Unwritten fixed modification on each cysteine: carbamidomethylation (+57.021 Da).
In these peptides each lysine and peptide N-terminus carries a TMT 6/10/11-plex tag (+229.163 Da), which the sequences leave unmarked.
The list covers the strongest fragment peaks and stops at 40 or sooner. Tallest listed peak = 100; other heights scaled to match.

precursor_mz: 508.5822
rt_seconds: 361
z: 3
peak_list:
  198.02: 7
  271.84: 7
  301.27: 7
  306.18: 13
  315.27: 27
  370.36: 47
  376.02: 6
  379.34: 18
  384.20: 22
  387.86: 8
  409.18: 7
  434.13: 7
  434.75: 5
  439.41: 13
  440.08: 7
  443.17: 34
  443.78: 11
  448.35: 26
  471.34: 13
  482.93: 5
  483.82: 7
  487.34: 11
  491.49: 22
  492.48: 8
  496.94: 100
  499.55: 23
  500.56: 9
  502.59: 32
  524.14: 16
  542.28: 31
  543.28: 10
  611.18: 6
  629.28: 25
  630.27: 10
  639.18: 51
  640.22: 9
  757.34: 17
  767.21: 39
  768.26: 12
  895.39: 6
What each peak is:
* 409.18 = y_3+ +SM(ox)R
* 524.14 = y_4+ +D
* 639.18 = y_5+ +D
* 767.21 = y_6+ +Q
* 384.20 = y_6++
* 895.39 = y_7+ +Q
* 448.35 = y_7++
* 471.34 = b_2+ +IQ
* 542.28 = b_3+ +A
* 629.28 = b_4+ +S
* 757.34 = b_5+ +Q
* 379.34 = b_5++
* 370.36 = b_5-H2O++
* 434.13 = b_6-H2O++
* 315.27 = a_1+ or b_4++
* 443.17 = b_6++ or a_2+
* 502.59 = precursor-H2O+++
* 543.28 = b_3+ iso1
* 630.27 = b_4+ iso1
* 640.22 = y_5+ iso1
* 768.26 = y_6+ iso1
Best match: IQASQQDDSM(ox)R, 0.99
Calculated monoisotopic mass: 1522.7249 Da | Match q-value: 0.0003 | Source protein: Lipolysis-stimulated lipoprotein receptor (LSR, Q86X29) | Residues: 393-403 | Organism: Homo sapiens | Order not shown by the fragments: I1-Q2, S9-R11

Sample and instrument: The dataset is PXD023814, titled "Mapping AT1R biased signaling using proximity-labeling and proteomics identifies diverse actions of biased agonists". Species sampled: Homo sapiens. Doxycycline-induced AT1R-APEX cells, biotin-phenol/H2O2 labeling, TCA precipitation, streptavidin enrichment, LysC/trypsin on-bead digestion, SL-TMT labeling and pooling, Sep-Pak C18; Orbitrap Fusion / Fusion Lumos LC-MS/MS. Conditions of this sample: material: cells (streptavidin-enriched proximity-labeled proteins); genotype: doxycycline-inducible AT1R-APEX overexpression; extract: biotin-streptavidin enrichment; method: TMT multiplexed labeling, Orbitrap. Digestion of the proteins employed trypsin. The spectra were recorded with CID fragmentation. Low-resolution MS/MS; allow 0.5 m/z on fragment masses.